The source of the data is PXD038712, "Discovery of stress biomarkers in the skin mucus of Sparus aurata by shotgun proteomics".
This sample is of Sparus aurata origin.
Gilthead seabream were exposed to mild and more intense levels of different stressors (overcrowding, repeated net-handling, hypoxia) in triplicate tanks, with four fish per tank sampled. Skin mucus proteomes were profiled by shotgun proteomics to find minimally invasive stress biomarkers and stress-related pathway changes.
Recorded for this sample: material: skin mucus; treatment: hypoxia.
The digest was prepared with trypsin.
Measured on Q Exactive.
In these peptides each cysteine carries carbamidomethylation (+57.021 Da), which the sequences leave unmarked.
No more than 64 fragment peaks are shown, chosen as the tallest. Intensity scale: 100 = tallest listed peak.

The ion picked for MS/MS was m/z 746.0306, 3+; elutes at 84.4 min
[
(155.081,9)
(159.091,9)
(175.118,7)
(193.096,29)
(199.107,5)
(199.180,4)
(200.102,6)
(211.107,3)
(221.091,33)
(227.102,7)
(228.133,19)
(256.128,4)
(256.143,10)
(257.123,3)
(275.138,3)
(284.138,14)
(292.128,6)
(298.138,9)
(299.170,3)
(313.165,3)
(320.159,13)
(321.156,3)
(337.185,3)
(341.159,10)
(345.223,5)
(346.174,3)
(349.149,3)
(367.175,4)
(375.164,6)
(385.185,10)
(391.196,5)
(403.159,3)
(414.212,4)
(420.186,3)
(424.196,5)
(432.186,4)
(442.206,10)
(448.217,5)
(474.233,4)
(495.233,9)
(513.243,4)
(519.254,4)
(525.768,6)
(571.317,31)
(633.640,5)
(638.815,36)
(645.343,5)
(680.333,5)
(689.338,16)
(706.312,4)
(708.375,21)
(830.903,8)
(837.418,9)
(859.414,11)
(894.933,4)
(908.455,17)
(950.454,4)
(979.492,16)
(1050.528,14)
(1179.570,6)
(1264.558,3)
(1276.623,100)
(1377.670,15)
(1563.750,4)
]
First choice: GYVQAGPWTPEAAAEHPEAVR
Match confidence: 0.99
Close rivals: none
Modified residues: none | Molecular formula: C100H146N28O31 | Precursor mass error: -0.4 ppm | Matched intensity: 86%
Annotated peaks: 155.081 is GP internal | 159.091 is Imm-W | 175.118 is y1 | 193.096 is a2 | 199.107 is TP internal | 200.102 is QA internal | 221.091 is b2 | 227.102 is PE internal | 228.133 is VQ internal | 256.143 is PW-CO internal | 257.123 is QAG internal | 284.138 is PW internal | 298.138 is PEA internal | 299.170 is VQA internal | 320.159 is b3 | 341.159 is GPW internal | 345.223 is y3 | 346.174 is y6-NH3++ | 367.175 is PWT-H2O internal | 385.185 is PWT internal | 391.196 is YVQ internal | 442.206 is GPWT internal | 448.217 is b4 | 519.254 is b5 | 525.768 is y10++ | 571.317 is y5 | 638.815 is y12++ | 680.333 is y13-H2O++ | 689.338 is y13++ | 708.375 is y6 | 830.903 is y15++ | 837.418 is y7 | 859.414 is b8 | 894.933 is y17++ | 908.455 is y8 | 950.454 is y18-NH3++ | 979.492 is y9 | 1050.528 is y10 | 1179.570 is y11 | 1276.623 is y12 | 1377.670 is y13 | 1563.750 is y14